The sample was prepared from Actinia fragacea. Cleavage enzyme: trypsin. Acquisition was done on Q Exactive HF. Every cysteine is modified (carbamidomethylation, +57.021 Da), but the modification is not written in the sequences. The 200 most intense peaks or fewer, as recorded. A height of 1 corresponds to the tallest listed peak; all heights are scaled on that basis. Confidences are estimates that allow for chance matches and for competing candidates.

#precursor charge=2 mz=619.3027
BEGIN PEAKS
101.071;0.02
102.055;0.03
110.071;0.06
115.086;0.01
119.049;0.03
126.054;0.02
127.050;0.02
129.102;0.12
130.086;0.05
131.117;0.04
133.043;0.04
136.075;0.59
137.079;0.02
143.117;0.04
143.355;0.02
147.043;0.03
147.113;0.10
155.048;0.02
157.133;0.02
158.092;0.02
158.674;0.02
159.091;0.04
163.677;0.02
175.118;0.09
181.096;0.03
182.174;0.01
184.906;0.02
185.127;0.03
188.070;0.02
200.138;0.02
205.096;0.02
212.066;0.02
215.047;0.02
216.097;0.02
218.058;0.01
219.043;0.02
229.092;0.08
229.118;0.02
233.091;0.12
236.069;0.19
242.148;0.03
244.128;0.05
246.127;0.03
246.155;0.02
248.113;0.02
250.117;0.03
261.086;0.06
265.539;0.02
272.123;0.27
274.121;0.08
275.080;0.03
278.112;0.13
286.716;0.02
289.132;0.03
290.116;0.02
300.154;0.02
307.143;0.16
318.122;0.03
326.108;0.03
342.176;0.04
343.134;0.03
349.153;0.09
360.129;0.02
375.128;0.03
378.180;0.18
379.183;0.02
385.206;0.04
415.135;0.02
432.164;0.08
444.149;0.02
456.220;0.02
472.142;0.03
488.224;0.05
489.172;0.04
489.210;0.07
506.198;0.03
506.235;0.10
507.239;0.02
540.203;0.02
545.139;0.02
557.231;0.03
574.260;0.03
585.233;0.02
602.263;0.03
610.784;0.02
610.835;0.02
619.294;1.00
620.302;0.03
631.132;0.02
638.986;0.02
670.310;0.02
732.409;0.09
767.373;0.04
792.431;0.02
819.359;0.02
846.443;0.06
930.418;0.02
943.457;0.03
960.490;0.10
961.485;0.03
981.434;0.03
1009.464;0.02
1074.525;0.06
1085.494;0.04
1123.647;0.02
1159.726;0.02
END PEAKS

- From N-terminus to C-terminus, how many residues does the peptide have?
  Residue count: 10.

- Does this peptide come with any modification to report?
  None.

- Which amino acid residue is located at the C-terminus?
  The residue is lysine (K).

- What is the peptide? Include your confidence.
  YNNNLLQACK
Certainty: almost certain

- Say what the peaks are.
  * 147.113 = y1
* 307.143 = y2
* 378.180 = y3
* 506.235 = y4
* 732.409 = y6
* 846.443 = y7
* 960.490 = y8
* 1074.525 = y9
* 278.112 = b2
* 506.198 = b4
* 129.102 = y1-H2O
* 130.086 = y1-NH3
* 289.132 = y2-H2O
* 290.116 = y2-NH3
* 488.224 = y4-H2O
* 489.210 = y4-NH3
* 943.457 = y8-NH3
* 261.086 = b2-NH3
* 375.128 = b3-NH3
* 489.172 = b4-NH3
* 250.117 = a2
* 610.784 = precursor-NH3++
* 229.092 = int. NN
* 242.148 = int. LQ
* 342.176 = int. NNL
* 343.134 = int. NNN
* 456.220 = int. NNNL
* 101.071 = immonium Q
* 133.043 = immonium C(cam)
* 136.075 = immonium Y
* 137.079 = immonium Y iso1
* 379.183 = y3 iso1
* 507.239 = y4 iso1
* 961.485 = y8 iso1

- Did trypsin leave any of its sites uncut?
  No missed cleavages.